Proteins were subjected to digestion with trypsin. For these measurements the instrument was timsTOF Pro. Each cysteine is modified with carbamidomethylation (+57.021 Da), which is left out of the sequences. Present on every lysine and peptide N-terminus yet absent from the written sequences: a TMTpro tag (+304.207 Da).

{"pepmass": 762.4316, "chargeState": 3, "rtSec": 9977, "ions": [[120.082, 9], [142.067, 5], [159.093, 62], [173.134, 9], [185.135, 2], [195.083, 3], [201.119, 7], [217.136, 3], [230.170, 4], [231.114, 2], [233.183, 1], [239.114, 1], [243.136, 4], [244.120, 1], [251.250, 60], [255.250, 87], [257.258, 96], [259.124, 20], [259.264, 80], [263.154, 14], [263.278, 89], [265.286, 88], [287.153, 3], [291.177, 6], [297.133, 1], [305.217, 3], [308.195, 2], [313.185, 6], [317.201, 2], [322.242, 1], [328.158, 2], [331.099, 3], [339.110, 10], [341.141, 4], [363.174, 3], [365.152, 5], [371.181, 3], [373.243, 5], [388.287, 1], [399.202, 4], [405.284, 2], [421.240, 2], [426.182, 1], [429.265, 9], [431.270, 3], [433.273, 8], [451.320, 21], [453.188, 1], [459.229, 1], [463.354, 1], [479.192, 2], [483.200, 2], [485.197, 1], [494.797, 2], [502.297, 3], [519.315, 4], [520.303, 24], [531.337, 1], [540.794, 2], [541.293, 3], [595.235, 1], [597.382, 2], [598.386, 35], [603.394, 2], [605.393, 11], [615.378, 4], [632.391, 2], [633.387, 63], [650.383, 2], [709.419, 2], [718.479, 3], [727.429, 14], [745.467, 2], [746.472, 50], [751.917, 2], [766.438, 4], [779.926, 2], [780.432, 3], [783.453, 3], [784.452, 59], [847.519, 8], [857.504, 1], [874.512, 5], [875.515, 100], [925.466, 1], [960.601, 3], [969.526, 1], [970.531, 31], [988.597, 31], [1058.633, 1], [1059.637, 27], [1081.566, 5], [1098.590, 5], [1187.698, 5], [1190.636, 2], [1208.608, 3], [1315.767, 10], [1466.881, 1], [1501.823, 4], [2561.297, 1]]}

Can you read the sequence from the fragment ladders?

Charge 3+ and m/z 762.4316 put the neutral mass of the precursor at 2284.273 Da.

In the y series, reading runs from the C-terminus and begins at water plus a proton (19.018):
y1 451.320: +432.302 = K(+304.21)
y2 598.386: +147.066 = F
y3 727.429: +129.043 = E
y4 784.452: +57.023 = G
y5 970.531: +186.079 = W
y6 1098.590: +128.059 = Q
Difference between MH+ and the last y ion: 1186.69 = an unresolved gap

b series, read from the N-terminus, starting from a proton (1.007):
b1 433.273: +432.266 = Q with the terminal +304.21
b2 520.303: +87.030 = S
b3 633.387: +113.084 = L/I
b4 746.472: +113.085 = L/I
b5 875.515: +129.043 = E
b6 988.597: +113.082 = L/I
b7 1059.637: +71.040 = A
b8 1187.698: +128.061 = Q
b10 1501.823: +314.125 = a gap, perhaps Q + W

The matched sequence, QSIIELAQQWGEFK, has a theoretical mass of 2284.271 Da. The masses do not tell L from I, so that choice is not read from the ladders.

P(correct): 99%
Peak annotations: 875.515: b5; 633.387: b3; 159.093: imm W; 784.452: y4; 746.472: b4; 598.386: y2; 970.531: y5; 988.597: b6; 1059.637: b7; 520.303: b2; 451.320: y1; 727.429: y3; 605.393: a3; 120.082: imm F; 847.519: a5; 433.273: b1; 313.185: int. LAQ; 1098.590: y6; 1081.566: y6-NH3; 1187.698: b8; 615.378: b3-H2O; 1501.823: b10; 766.438: y4-H2O; 243.136: int. IE; 502.297: b2-H2O; 718.479: a4; 960.601: a6; 305.217: cleaved tag; 540.794: y6-H2O²⁺; 709.419: y3-H2O; 857.504: b5-H2O